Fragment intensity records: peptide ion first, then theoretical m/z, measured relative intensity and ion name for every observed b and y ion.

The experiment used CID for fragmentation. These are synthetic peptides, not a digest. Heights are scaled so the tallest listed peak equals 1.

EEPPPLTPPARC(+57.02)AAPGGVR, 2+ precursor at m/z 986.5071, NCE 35
331.2088 | 0.02 = y3
356.1452 | 0.02 = b3
388.2303 | 0.02 = y4
453.1980 | 0.01 = b4
472.2482 | 0.01 = y9²⁺
485.2831 | 0.16 = y5
507.7667 | 0.05 = y10²⁺
550.2507 | 0.01 = b5
556.2931 | 0.08 = y11²⁺
556.3202 | 0.08 = y6
593.3168 | 0.01 = b11²⁺
604.8195 | 0.39 = y12²⁺
627.3573 | 0.08 = y7
655.3433 | 0.08 = y13²⁺
663.3348 | 0.03 = b6
673.3321 | 0.02 = b12²⁺
744.3692 | 0.05 = b14²⁺
760.4117 | 0.18 = y15²⁺
764.3825 | 0.12 = b7
787.3879 | 0.13 = y8
808.9381 | 0.30 = y16²⁺
821.4063 | 0.02 = b16²⁺
849.9171 | 1.00 = b17²⁺
861.4352 | 0.02 = b8
943.4891 | 0.08 = y9
958.4880 | 0.07 = b9
1014.5262 | 0.01 = y10
1029.5251 | 0.01 = b10
1111.5790 | 0.02 = y11
1185.6262 | 0.04 = b11
1208.6317 | 0.19 = y12
1309.6793 | 0.03 = y13
1345.6569 | 0.07 = b12
1416.6940 | 0.02 = b13
1487.7311 | 0.10 = b14
1519.8162 | 0.03 = y15
1584.7839 | 0.01 = b15
1616.8689 | 0.02 = y16
1641.8053 | 0.01 = b16
1698.8268 | 0.01 = b17
1797.8953 | 0.12 = b18

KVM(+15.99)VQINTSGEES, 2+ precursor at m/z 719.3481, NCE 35
228.1707 | 0.01 = b2
235.0925 | 0.02 = y2
358.2122 | 0.02 = b6²⁺
364.1351 | 0.01 = y3
375.2061 | 0.03 = b3
415.2336 | 0.01 = b7²⁺
421.1565 | 0.03 = y4
474.2745 | 0.07 = b4
508.1885 | 0.05 = y5
509.2735 | 0.03 = b9²⁺
602.3055 | 0.19 = b11²⁺
602.3331 | 0.19 = b5
609.2362 | 0.10 = y6
666.8268 | 1.00 = b12²⁺
829.4600 | 0.08 = b7
836.3632 | 0.07 = y8
930.5077 | 0.08 = b8
964.4218 | 0.05 = y9
1017.5397 | 0.09 = b9
1063.4902 | 0.03 = y10
1074.5612 | 0.02 = b10
1203.6038 | 0.10 = b11
1210.5256 | 0.01 = y11
1309.5940 | 0.09 = y12
1332.6464 | 0.01 = b12

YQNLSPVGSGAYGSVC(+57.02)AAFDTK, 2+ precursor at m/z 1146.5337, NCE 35
363.1874 | 0.05 = y3
406.1721 | 0.06 = b3
510.2558 | 0.11 = y4
519.2562 | 0.07 = b4
581.2930 | 0.11 = y5
606.2882 | 0.17 = b5
609.7766 | 0.01 = y11²⁺
645.2952 | 0.01 = y12²⁺
652.3301 | 0.09 = y6
703.3409 | 0.01 = b6
717.3219 | 0.01 = y14²⁺
745.8326 | 0.01 = y15²⁺
795.3669 | 0.05 = y16²⁺
802.4094 | 0.12 = b7
812.3607 | 0.28 = y7
843.8932 | 0.23 = y17²⁺
859.4308 | 0.04 = b8
887.4092 | 0.11 = y18²⁺
911.4291 | 0.16 = y8
943.9513 | 0.04 = y19²⁺
946.4629 | 0.08 = b9
998.4612 | 0.11 = y9
1000.9727 | 0.19 = y20²⁺
1003.4843 | 0.03 = b10
1055.4827 | 0.48 = y10
1074.5215 | 0.10 = b11
1218.5459 | 0.30 = y11
1237.5848 | 0.13 = b12
1289.5830 | 0.09 = y12
1294.6062 | 0.03 = b13
1346.6045 | 0.29 = y13
1381.6383 | 0.03 = b14
1433.6366 | 0.15 = y14
1480.7067 | 0.08 = b15
1490.6581 | 0.66 = y15
1589.7264 | 0.04 = y16
1640.7373 | 0.03 = b16
1686.7792 | 1.00 = y17
1711.7744 | 0.03 = b17
1773.8113 | 0.30 = y18
1782.8115 | 0.05 = b18
1886.8953 | 0.03 = y19
1929.8800 | 0.04 = b19

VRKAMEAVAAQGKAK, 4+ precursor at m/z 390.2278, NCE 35
128.7621 | 0.22 = b3³⁺
135.0936 | 0.01 = y4³⁺
147.1128 | 0.07 = y1
152.4411 | 0.01 = b4³⁺
177.7798 | 0.01 = y5³⁺
196.1213 | 0.01 = b5³⁺
201.4589 | 0.05 = y6³⁺
202.1368 | 0.05 = y4²⁺
218.1499 | 0.09 = y2
225.1379 | 0.01 = y7³⁺
228.1581 | 0.05 = b4²⁺
239.1355 | 0.05 = b6³⁺
256.1768 | 0.11 = b2
258.1607 | 0.07 = y8³⁺
266.1661 | 0.09 = y5²⁺
281.8398 | 0.03 = y9³⁺
293.6783 | 0.05 = b5²⁺
295.8373 | 0.02 = b8³⁺
301.6847 | 0.11 = y6²⁺
337.2032 | 0.21 = y7²⁺
343.1954 | 0.07 = b10³⁺
346.2449 | 0.11 = y3
358.1996 | 0.15 = b6²⁺
368.5341 | 0.10 = y11³⁺
393.7182 | 0.07 = b7²⁺
403.2664 | 0.69 = y4
422.2560 | 0.27 = y9²⁺
443.2524 | 0.70 = b8²⁺
455.3089 | 0.11 = b4
471.2661 | 0.13 = b14³⁺
478.7709 | 0.80 = b9²⁺
486.7773 | 0.22 = y10²⁺
486.9452 | 0.22 = y14³⁺
514.2895 | 1.00 = b10²⁺
531.3250 | 0.22 = y5
552.2975 | 0.04 = y11²⁺
578.3188 | 0.04 = b11²⁺
586.3494 | 0.06 = b5
602.3621 | 0.10 = y6
606.8295 | 0.02 = b12²⁺
651.8635 | 0.01 = y13²⁺
670.8770 | 0.01 = b13²⁺
673.3992 | 0.08 = y7
715.3920 | 0.04 = b6
772.4676 | 0.01 = y8
786.4291 | 0.05 = b7
843.5047 | 0.01 = y9
885.4975 | 0.02 = b8
956.5346 | 0.01 = b9

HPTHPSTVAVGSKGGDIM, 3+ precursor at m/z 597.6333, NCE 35
235.1190 | 0.04 = b2
237.1164 | 0.01 = b4²⁺
263.1424 | 0.16 = y2
329.1588 | 0.04 = b6²⁺
336.1666 | 0.01 = b3
354.1733 | 0.01 = y7²⁺
378.1693 | 0.02 = y3
379.6826 | 0.04 = b7²⁺
382.6840 | 0.02 = y8²⁺
429.2169 | 0.16 = b8²⁺
432.2182 | 0.05 = y9²⁺
435.1908 | 0.01 = y4
464.7354 | 1.00 = b9²⁺
467.7368 | 0.43 = y10²⁺
473.2256 | 0.09 = b4
492.2122 | 0.05 = y5
514.2696 | 0.74 = b10²⁺
542.7803 | 0.37 = b11²⁺
570.2783 | 0.26 = b5
611.3108 | 0.01 = y13²⁺
620.3073 | 0.06 = y6
650.3439 | 0.12 = b13²⁺
657.3104 | 0.03 = b6
659.8372 | 0.14 = y14²⁺
678.8546 | 0.02 = b14²⁺
707.3392 | 0.20 = y7
707.3653 | 0.20 = b15²⁺
728.3666 | 0.01 = y15²⁺
758.3580 | 0.06 = b7
764.3607 | 0.76 = y8
764.8788 | 0.76 = b16²⁺
778.8905 | 0.03 = y16²⁺
821.4208 | 0.96 = b17²⁺
827.4169 | 0.11 = y17²⁺
857.4265 | 0.17 = b8
863.4291 | 0.24 = y9
928.4636 | 0.06 = b9
934.4662 | 0.21 = y10
1027.5320 | 0.03 = b10
1033.5347 | 0.01 = y11
1084.5535 | 0.01 = b11
1134.5823 | 0.02 = y12
1171.5854 | 0.01 = b12
1221.6144 | 0.01 = y13
1318.6671 | 0.01 = y14

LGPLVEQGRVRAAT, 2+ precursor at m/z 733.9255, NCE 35
262.1397 | 0.01 = y3
268.1656 | 0.10 = b3
381.2496 | 0.12 = b4
418.2408 | 0.09 = y4
429.7488 | 0.31 = y8²⁺
475.7745 | 0.02 = b9²⁺
480.3181 | 0.17 = b5
494.2701 | 0.03 = y9²⁺
517.3093 | 0.19 = y5
525.3087 | 0.03 = b10²⁺
543.8044 | 0.05 = y10²⁺
600.3464 | 0.04 = y11²⁺
603.3593 | 0.86 = b11²⁺
609.3607 | 0.24 = b6
638.8779 | 0.20 = b12²⁺
648.8727 | 0.37 = y12²⁺
673.4104 | 0.14 = y6
674.3964 | 1.00 = b13²⁺
677.3835 | 0.19 = y13²⁺
730.4318 | 0.01 = y7
737.4192 | 0.02 = b7
794.4407 | 0.02 = b8
858.4904 | 0.23 = y8
950.5418 | 0.22 = b9
987.5330 | 0.08 = y9
1049.6102 | 0.08 = b10
1086.6014 | 0.04 = y10
1199.6855 | 0.01 = y11
1205.7113 | 0.01 = b11
1296.7383 | 0.01 = y12
1347.7855 | 0.01 = b13

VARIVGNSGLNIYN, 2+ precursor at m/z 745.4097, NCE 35
296.1241 | 0.31 = y2
327.2139 | 0.06 = b3
399.2350 | 0.01 = b8²⁺
409.2082 | 0.05 = y3
427.7458 | 0.01 = b9²⁺
440.2980 | 0.07 = b4
484.2878 | 0.01 = b10²⁺
523.2511 | 0.09 = y4
539.3664 | 0.40 = b5
541.3093 | 0.15 = b11²⁺
596.3879 | 0.05 = b6
597.8513 | 0.76 = b12²⁺
636.3351 | 0.03 = y5
660.3569 | 0.05 = y12²⁺
679.3830 | 1.00 = b13²⁺
693.3566 | 0.06 = y6
695.8755 | 0.01 = y13²⁺
710.4308 | 0.16 = b7
780.3887 | 0.08 = y7
797.4628 | 0.11 = b8
854.4843 | 0.05 = b9
894.4316 | 0.04 = y8
951.4531 | 0.26 = y9
967.5684 | 0.33 = b10
1050.5215 | 0.07 = y10
1081.6113 | 0.24 = b11
1163.6055 | 0.04 = y11
1194.6953 | 0.83 = b12
1319.7067 | 0.01 = y12
1357.7587 | 0.04 = b13